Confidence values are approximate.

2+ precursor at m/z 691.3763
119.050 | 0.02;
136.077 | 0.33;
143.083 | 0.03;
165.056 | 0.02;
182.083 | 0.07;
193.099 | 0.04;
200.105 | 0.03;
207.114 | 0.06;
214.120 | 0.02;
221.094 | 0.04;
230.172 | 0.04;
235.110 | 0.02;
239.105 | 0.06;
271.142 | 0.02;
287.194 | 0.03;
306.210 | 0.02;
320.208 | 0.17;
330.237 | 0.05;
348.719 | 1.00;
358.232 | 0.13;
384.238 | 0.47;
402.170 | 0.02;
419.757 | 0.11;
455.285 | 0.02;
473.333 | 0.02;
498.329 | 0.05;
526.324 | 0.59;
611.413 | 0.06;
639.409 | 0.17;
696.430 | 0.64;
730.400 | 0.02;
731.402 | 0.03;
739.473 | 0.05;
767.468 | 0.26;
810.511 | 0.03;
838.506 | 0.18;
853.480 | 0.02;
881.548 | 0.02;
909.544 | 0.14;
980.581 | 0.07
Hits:
1) [TMT6plex]-GAPAIGAAAAYGY	0.99
Modifications: a TMT 6/10/11-plex tag on the N-terminus
Molecular formula: C61[13C]4H97N14[15N]O18
Error: +10.1 ppm
Explained intensity: 62%
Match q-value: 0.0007
Protein: Methylthioribose-1-phosphate isomerase (mtnA, B8FRM1)
Position in protein: 45-57
Cleavage: one end was not made by the enzyme
Order not fixed by the main ion series: none
Peak identities: 136.077 = immonium Y; 143.083 = internal-AA; 182.083 = y1; 200.105 = internal-GAA; 207.114 = internal-AY-CO; 214.120 = internal-AAA; 221.094 = y2-H2O; 230.172 = cleaved tag; 235.110 = internal-AY; 239.105 = y2; 271.142 = internal-GAAA; 287.194 = b1; 330.237 = a2; 358.232 = b2; 402.170 = y3; 455.285 = b3; 498.329 = a4; 526.324 = b4; 611.413 = a5; 639.409 = b5; 696.430 = b6; 739.473 = a7; 767.468 = b7; 810.511 = a8; 838.506 = b8; 881.548 = a9; 909.544 = b9; 980.581 = b10

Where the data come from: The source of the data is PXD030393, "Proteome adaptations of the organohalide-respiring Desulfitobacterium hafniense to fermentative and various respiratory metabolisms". Sample: Desulfitobacterium hafniense DCB-2. Conditions of this sample: strain: DCB-2; material: cells; extract: OFF-Gel peptide fraction; fraction: 06. Digestion protease: trypsin. The instrument was Orbitrap Fusion Lumos, and the fragmentation method was HCD.